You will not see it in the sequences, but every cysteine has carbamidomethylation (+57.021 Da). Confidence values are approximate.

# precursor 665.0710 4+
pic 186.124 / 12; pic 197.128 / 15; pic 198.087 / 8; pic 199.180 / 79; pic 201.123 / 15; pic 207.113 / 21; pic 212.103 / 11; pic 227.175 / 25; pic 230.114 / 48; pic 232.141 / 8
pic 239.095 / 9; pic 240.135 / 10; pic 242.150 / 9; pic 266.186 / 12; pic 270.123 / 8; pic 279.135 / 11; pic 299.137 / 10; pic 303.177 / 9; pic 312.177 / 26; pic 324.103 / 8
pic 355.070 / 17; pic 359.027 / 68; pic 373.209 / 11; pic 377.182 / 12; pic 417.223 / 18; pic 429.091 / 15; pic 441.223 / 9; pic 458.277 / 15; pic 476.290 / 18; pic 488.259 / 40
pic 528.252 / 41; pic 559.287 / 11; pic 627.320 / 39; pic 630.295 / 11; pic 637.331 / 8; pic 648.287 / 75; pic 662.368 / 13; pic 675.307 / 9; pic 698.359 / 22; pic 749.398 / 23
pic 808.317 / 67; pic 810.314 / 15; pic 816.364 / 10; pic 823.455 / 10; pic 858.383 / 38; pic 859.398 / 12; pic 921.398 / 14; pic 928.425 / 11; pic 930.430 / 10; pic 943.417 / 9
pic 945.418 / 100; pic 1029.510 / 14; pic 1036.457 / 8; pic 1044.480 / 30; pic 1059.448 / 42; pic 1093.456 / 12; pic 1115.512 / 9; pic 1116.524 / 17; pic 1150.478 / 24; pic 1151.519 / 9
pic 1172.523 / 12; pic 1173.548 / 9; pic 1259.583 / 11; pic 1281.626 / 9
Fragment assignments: 199.180 -> a2 | 227.175 -> b2 | 312.177 -> y2 | 441.223 -> y3 | 528.252 -> y4 | 627.320 -> y5 | 630.295 -> y12(2+) | 698.359 -> y6 | 858.383 -> y7 | 945.418 -> y8 | 1044.480 -> y9 | 1115.512 -> y10 | 1173.548 -> b23(2+) | 1259.583 -> y12
Candidate: IITVEDHYAEGGIGSAVSCAVSEHR [fairly confident, 90%]
PTMs: only the fixed ones | Chemical formula: C112H177N33O40S | Precursor error: -0.1 ppm | Explained intensity: 34% | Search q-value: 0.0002 | Neutral mass: 2656.255 Da | Stretches of unproven order: T3-I13, G14-S15, H24-R25

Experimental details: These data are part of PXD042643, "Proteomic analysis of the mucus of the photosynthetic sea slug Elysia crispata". organism=Elysia crispata. The sample: material: mucus; time: adult. For digestion, trypsin was used. The measurements used Q Exactive as the mass spectrometer and HCD for fragmentation.